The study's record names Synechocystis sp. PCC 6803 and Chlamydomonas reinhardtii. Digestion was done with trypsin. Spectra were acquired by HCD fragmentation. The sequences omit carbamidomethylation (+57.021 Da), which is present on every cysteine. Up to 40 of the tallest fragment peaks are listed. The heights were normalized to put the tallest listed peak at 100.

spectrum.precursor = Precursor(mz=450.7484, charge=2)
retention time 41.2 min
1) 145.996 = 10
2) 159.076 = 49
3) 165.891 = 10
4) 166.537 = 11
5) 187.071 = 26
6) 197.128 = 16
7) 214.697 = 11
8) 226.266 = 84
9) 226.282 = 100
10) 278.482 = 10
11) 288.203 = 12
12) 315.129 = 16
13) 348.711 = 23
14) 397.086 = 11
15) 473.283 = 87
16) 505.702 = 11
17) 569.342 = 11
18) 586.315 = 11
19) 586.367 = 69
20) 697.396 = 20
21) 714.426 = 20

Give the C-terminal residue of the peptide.
Arginine (R).

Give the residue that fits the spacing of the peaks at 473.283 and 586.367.
With a residue mass of 113.084, leucine or isoleucine (L/I) matches the gap of 113.084.

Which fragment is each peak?
y2 288.203
y4 473.283
y5 586.367
y6 714.426
b2 187.071
b3 315.129
y5-NH3 569.342
y6-NH3 697.396
a2 159.076

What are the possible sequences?
DAQIGQLR
Est. probability: 99%